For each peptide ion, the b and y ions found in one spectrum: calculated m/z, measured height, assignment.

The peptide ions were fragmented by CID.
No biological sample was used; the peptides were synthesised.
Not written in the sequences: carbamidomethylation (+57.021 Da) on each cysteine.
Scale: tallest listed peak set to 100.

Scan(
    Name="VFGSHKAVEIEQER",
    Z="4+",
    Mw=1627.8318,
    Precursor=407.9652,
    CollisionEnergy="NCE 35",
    data=[(175.119,5,"y1"),(216.614,6,"y3(2+)"),(219.455,9,"b6(3+)"),(247.144,9,"b2"),(281.135,3,"y4(2+)"),(304.166,17,"b3"),(319.171,3,"b9(3+)"),(328.679,1,"b6(2+)"),(337.677,4,"y5(2+)"),(356.866,31,"b10(3+)"),(391.198,47,"b4"),(399.880,100,"b11(3+)"),(402.198,4,"y6(2+)"),(413.732,3,"b8(2+)"),(432.220,67,"y3"),(442.565,14,"y11(3+)"),(461.572,33,"y12(3+)"),(478.253,25,"b9(2+)"),(485.581,3,"b13(3+)"),(510.595,21,"y13(3+)"),(528.257,1,"b5"),(534.795,30,"b10(2+)"),(551.299,1,"y9(2+)"),(561.263,15,"y4"),(599.317,16,"b11(2+)"),(663.344,2,"y11(2+)")]
)

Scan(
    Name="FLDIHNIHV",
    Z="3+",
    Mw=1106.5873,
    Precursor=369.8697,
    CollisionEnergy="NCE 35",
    data=[(118.086,2,"y1"),(184.618,1,"y3(2+)"),(255.145,4,"y2"),(261.160,17,"b2"),(310.169,18,"y5(2+)"),(313.668,13,"b5(2+)"),(376.187,8,"b3"),(424.225,100,"y7(2+)"),(480.767,93,"y8(2+)"),(482.272,22,"y4"),(495.761,18,"b8(2+)"),(619.331,4,"y5"),(626.330,2,"b5")]
)

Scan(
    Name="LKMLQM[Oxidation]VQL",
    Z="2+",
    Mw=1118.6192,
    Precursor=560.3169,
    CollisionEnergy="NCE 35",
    data=[(242.186,14,"b2"),(260.160,9,"y2"),(359.229,2,"y3"),(430.740,9,"b7(2+)"),(486.311,18,"b4"),(494.770,100,"b8(2+)"),(503.775,7,"y8(2+)"),(506.264,5,"y4"),(614.369,7,"b5"),(634.323,5,"y5"),(747.407,5,"y6"),(761.405,68,"b6"),(860.473,27,"b7"),(878.447,5,"y7"),(988.532,5,"b8")]
)

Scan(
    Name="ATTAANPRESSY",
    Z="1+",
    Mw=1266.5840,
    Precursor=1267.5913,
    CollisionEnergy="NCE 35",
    data=[(530.257,2,"b6"),(738.342,100,"y6"),(783.411,40,"b8"),(852.385,17,"y7"),(912.453,36,"b9"),(923.422,19,"y8"),(994.459,21,"y9"),(999.485,15,"b10"),(1086.517,38,"b11"),(1095.506,17,"y10"),(1196.554,6,"y11")]
)

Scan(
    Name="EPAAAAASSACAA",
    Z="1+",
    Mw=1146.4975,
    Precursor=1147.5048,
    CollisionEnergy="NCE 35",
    data=[(440.214,1,"b5"),(511.251,2,"b6"),(566.224,6,"y6"),(582.288,16,"b7"),(637.261,10,"y7"),(669.320,6,"b8"),(708.298,11,"y8"),(756.352,9,"b9"),(779.335,6,"y9"),(827.389,27,"b10"),(850.372,6,"y10"),(921.409,3,"y11"),(987.420,42,"b11"),(1058.457,100,"b12")]
)

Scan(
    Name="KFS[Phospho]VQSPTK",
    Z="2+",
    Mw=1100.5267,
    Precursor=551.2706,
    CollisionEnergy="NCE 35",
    data=[(216.626,2,"y4(2+)"),(248.160,7,"y2"),(276.171,60,"b2"),(330.190,1,"y6(2+)"),(345.213,63,"y3"),(427.694,13,"b7(2+)"),(432.245,74,"y4"),(443.169,11,"b3"),(478.218,2,"b8(2+)"),(487.223,11,"y8(2+)"),(542.237,100,"b4"),(560.304,24,"y5"),(659.372,96,"y6"),(670.296,21,"b5"),(757.328,18,"b6"),(826.371,47,"y7"),(854.381,5,"b7"),(955.428,9,"b8"),(973.439,44,"y8")]
)

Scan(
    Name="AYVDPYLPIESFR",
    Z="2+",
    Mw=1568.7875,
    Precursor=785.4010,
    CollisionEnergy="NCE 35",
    data=[(235.108,7,"b2"),(334.176,5,"b3"),(374.703,3,"y6(2+)"),(409.219,4,"y3"),(449.203,18,"b4"),(538.262,5,"y4"),(546.256,3,"b5"),(561.303,35,"y9(2+)"),(618.817,22,"y10(2+)"),(651.346,3,"y5"),(668.351,12,"y11(2+)"),(709.319,9,"b6"),(748.399,100,"y6"),(749.882,33,"y12(2+)"),(822.403,58,"b7"),(861.483,17,"y7"),(919.456,7,"b8"),(1024.546,9,"y8"),(1032.540,4,"b9"),(1121.599,92,"y9"),(1161.583,3,"b10"),(1236.626,37,"y10"),(1248.615,1,"b11"),(1335.694,7,"y11"),(1395.683,1,"b12")]
)

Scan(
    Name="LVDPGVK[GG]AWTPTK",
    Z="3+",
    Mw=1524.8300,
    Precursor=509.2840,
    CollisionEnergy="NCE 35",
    data=[(213.160,14,"b2"),(328.187,17,"b3"),(345.213,6,"y3"),(412.237,4,"b7(2+)"),(446.261,10,"y4"),(447.756,2,"b8(2+)"),(473.261,18,"y7(2+)"),(482.261,2,"b5"),(522.795,1,"y8(2+)"),(540.795,1,"b9(2+)"),(551.306,5,"y9(2+)"),(581.329,15,"b6"),(591.319,3,"b10(2+)"),(599.833,76,"y10(2+)"),(632.340,9,"y5"),(657.346,100,"y11(2+)"),(690.370,1,"b12(2+)"),(703.377,10,"y6"),(706.880,16,"y12(2+)"),(945.515,2,"y7")]
)

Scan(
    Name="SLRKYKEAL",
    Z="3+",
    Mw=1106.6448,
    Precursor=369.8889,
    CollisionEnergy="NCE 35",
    data=[(132.102,16,"y1"),(201.123,4,"b2"),(203.139,2,"y2"),(243.163,2,"b4(2+)"),(312.174,6,"y5(2+)"),(324.695,8,"b5(2+)"),(332.182,4,"y3"),(357.224,2,"b3"),(388.742,14,"b6(2+)"),(453.264,10,"b7(2+)"),(454.272,26,"y7(2+)"),(460.277,6,"y4"),(485.319,8,"b4"),(488.782,100,"b8(2+)"),(510.814,6,"y8(2+)"),(623.340,4,"y5")]
)

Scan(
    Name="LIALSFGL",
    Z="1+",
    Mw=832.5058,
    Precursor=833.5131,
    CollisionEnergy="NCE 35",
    data=[(298.213,22,"b3"),(336.192,11,"y3"),(411.297,24,"b4"),(423.224,19,"y4"),(498.329,46,"b5"),(536.308,34,"y5"),(607.345,58,"y6"),(645.397,100,"b6"),(702.419,61,"b7"),(720.429,8,"y7")]
)

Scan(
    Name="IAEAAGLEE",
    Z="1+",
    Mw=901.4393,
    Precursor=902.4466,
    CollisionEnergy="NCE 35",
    data=[(385.208,2,"b4"),(447.209,2,"y4"),(456.245,9,"b5"),(513.267,23,"b6"),(518.246,14,"y5"),(589.283,14,"y6"),(626.351,70,"b7"),(718.325,11,"y7"),(755.393,100,"b8")]
)

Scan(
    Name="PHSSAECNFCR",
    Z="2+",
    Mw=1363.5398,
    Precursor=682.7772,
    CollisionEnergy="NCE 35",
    data=[(235.119,63,"b2"),(305.135,3,"b6(2+)"),(322.151,5,"b3"),(335.150,3,"y2"),(409.183,2,"b4"),(443.171,4,"y6(2+)"),(480.220,6,"b5"),(482.218,4,"y3"),(565.721,1,"y9(2+)"),(596.261,5,"y4"),(609.263,8,"b6"),(634.251,62,"y10(2+)"),(756.292,16,"y5"),(769.293,2,"b7"),(883.336,3,"b8"),(885.334,20,"y6"),(956.371,11,"y7"),(1030.405,4,"b9"),(1043.403,29,"y8"),(1130.435,100,"y9"),(1190.435,9,"b10"),(1267.494,1,"y10")]
)

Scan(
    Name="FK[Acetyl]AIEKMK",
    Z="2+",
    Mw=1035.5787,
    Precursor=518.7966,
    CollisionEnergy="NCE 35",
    data=[(278.153,5,"y2"),(318.181,37,"b2"),(389.218,22,"b3"),(406.248,15,"y3"),(445.262,11,"y7(2+)"),(445.744,5,"b7(2+)"),(502.302,7,"b4"),(535.291,9,"y4"),(631.345,10,"b5"),(648.375,22,"y5"),(719.412,100,"y6"),(759.440,3,"b6"),(889.518,9,"y7"),(890.480,23,"b7")]
)

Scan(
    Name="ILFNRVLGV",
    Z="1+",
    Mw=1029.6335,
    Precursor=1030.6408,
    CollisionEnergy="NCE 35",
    data=[(374.244,6,"b3"),(387.260,3,"y4"),(488.287,2,"b4"),(543.361,14,"y5"),(644.388,100,"b5"),(657.404,21,"y6"),(743.456,25,"b6"),(804.473,16,"y7"),(856.540,27,"b7"),(913.562,70,"b8"),(917.557,9,"y8")]
)